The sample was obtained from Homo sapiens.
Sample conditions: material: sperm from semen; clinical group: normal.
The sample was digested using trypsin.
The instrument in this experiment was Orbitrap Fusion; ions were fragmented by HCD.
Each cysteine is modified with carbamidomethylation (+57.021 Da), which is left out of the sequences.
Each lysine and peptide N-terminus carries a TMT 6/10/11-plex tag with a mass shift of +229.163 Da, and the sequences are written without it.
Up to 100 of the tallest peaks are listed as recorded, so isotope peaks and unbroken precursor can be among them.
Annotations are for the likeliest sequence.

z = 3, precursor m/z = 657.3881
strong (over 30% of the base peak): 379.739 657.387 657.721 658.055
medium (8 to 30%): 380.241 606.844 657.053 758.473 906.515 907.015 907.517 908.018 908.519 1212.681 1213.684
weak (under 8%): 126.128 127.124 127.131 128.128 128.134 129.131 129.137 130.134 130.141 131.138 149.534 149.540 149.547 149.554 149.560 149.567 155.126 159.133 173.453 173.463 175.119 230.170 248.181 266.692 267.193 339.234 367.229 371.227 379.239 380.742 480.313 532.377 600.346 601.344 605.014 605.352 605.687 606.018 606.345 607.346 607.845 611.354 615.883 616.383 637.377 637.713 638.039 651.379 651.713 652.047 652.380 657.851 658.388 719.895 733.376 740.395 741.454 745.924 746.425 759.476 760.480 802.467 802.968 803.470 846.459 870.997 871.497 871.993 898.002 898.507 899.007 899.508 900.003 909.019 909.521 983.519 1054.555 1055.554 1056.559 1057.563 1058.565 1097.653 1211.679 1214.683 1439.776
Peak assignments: 126.13 [reporter ion] | 127.12 [reporter ion] | 127.13 [reporter ion] | 128.13 [reporter ion] | 128.13 [reporter ion] | 129.13 [reporter ion] | 129.14 [reporter ion] | 130.13 [reporter ion] | 130.14 [reporter ion] | 131.14 [reporter ion] | 175.12 [y1] | 230.17 [whole tag] | 266.69 [y2++] | 267.19 [y2++ M+1] | 339.23 [a1] | 367.23 [b1] | 371.23 [y4-NH3++] | 379.74 [y4++] | 380.24 [y4++ M+1] | 380.74 [y4++ M+2] | 480.31 [b2] | 532.38 [y2] | 606.84 [b6++] | 607.35 [b6++ M+1] | 607.85 [b6++ M+2] | 611.35 [b3] | 615.88 [y6++] | 616.38 [y6++ M+1] | 651.38 [prec-H2O+++] | 651.71 [prec-NH3+++] | 652.05 [prec-NH3+++ M+1] | 652.38 [prec-NH3+++ M+2] | 657.39 [prec+++] | 657.72 [prec+++ M+1] | 658.06 [prec+++ M+2] | 658.39 [prec+++ M+3] | 719.90 [b8++] | 733.38 [internal-MEKD] | 740.40 [b4] | 745.92 [y8++] | 746.43 [y8++ M+1] | 758.47 [y4] | 759.48 [y4 M+1] | 760.48 [y4 M+2] | 802.47 [y9++] | 802.97 [y9++ M+1] | 803.47 [y9++ M+2] | 1097.65 [b5] | 1212.68 [b6] | 1213.68 [b6 M+1] | 1214.68 [b6 M+2]
Potential peptides:
- HLMEKDPEKR	0.99
PTMs: only the fixed ones; Calculated monoisotopic mass: 1969.1388 Da; Explained intensity: 76%; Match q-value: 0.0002; Protein match: Calcium/calmodulin-dependent protein kinase type 1 (CAMK1, Q14012); Location: 255-264; Species: Homo sapiens; Precursor neutral mass: 1969.142 Da